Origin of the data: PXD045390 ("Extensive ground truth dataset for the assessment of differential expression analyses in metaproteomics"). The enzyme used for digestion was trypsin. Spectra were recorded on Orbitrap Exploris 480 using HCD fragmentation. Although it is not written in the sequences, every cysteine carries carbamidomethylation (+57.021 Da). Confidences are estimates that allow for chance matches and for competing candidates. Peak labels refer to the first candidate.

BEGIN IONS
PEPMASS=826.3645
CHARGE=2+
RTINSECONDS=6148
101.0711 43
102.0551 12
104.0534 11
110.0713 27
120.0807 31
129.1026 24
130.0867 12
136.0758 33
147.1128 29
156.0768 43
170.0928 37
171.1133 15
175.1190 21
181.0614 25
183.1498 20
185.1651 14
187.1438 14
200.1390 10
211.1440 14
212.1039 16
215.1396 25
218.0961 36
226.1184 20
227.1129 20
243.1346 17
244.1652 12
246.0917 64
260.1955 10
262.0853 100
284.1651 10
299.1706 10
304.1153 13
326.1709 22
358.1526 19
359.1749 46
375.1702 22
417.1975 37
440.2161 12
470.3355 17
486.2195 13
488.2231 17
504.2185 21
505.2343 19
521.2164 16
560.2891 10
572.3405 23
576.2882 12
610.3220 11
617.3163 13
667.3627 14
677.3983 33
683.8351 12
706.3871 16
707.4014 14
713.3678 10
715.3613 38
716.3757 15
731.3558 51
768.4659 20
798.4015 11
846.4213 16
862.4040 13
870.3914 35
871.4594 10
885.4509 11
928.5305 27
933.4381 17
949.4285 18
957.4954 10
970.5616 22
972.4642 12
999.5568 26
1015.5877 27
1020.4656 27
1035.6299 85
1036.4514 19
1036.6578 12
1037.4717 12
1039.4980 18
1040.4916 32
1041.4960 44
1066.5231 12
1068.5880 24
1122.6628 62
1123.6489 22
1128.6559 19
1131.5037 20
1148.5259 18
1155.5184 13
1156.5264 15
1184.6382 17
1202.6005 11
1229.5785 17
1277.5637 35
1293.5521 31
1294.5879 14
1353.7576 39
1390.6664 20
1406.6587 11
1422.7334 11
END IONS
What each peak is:
* 101.0711 = Q immonium
* 102.0551 = E immonium
* 104.0534 = M immonium
* 110.0713 = H immonium
* 120.0807 = F immonium
* 156.0768 = y1
* 227.1129 = y2
* 262.0853 = b2
* 358.1526 = y3
* 375.1702 = b3
* 440.2161 = b4-CH4SO
* 504.2185 = b4
* 560.2891 = internal PIFMA
* 715.3613 = y6
* 933.4381 = y8
* 1020.4656 = y9
* 1131.5037 = y10-NH3
* 1148.5259 = y10
* 1277.5637 = y11
* 1294.5879 = b11
* 1390.6664 = y12
Peptide: NM[Oxidation]IEQSSMPIFMAH, 70%; alternatively NMIEQSSMPIFM[Oxidation]AH, 20%; alternatively NMIEQSSM[Oxidation]PIFMAH, 10%
Localization is not certain.